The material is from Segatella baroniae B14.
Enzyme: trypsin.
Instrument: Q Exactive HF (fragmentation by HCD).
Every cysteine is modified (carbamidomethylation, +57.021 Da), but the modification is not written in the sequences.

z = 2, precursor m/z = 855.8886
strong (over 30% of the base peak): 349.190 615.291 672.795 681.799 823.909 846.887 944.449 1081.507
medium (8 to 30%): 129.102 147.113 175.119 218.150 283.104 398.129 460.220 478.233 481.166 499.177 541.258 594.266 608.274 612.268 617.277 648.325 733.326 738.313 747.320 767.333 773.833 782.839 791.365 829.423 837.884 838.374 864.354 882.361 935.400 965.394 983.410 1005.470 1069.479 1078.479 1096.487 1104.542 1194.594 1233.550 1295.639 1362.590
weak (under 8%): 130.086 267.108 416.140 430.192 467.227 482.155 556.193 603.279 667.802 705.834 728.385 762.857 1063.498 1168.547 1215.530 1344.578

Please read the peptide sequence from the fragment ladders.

Precursor m/z 855.8886 at 2+ works out to 1709.763 Da neutral mass.

The y ions, taken from the C-terminus, build up from water plus a proton (19.018):
y1 147.113: +128.095 = K
y2 218.150: +71.037 = A
y3 349.190: +131.040 = M
y4 478.233: +129.043 = E
y5 615.291: +137.058 = H
y7 829.423: +214.132 = a gap that may be L/I + T (this step gives no order)
y8 944.449: +115.026 = D
y9 1081.507: +137.058 = H
y10 1194.594: +113.087 = L/I
y11 1295.639: +101.045 = T
Remainder from the last y ion to MH+: 415.13 = an open gap

We read the b series from the N-terminus, starting from a proton (1.007):
b 416.140: +415.133 = an open gap
b 767.333: +351.193 = an open gap
b 882.361: +115.028 = D
b 983.410: +101.049 = T
b 1096.487: +113.077 = L/I
b 1233.550: +137.063 = H
b 1362.590: +129.040 = E
Gap from the last b ion to MH+ - H2O: 330.17 = an open gap

Together the steps give (415.133 Da)TLHDTLHEMAK, with each open stretch written as its mass. Leu and Ile weigh the same, so both are written L.

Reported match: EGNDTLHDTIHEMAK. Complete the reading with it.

415.133 Da is EGND, whose residues add up to 415.134.
Total: 1709.768 Da calculated, 1709.763 Da from the precursor.

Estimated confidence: 0.99
Fragment assignments:
147.113,y1
218.150,y2
349.190,y3
478.233,y4
615.291,y5
829.423,y7
944.449,y8
1081.507,y9
541.258,y9^2+
1194.594,y10
1295.639,y11
648.325,y11^2+
705.834,y12^2+
762.857,y13^2+
791.365,y14^2+
416.140,b4
767.333,b7
882.361,b8
983.410,b9
1096.487,b10
1233.550,b11
617.277,b11^2+
1362.590,b12
681.799,b12^2+
747.320,b13^2+
782.839,b14^2+
129.102,y1-H2O
130.086,y1-NH3
460.220,y4-H2O
1063.498,y9-H2O
283.104,b3-H2O
398.129,b4-H2O
499.177,b5-H2O
612.268,b6-H2O
864.354,b8-H2O
965.394,b9-H2O
1078.479,b10-H2O
1215.530,b11-H2O
608.274,b11-H2O^2+
1344.578,b12-H2O
672.795,b12-H2O^2+
738.313,b13-H2O^2+
773.833,b14-H2O^2+
846.887,precursor-H2O^2+
267.108,int HE
467.227,int DTLH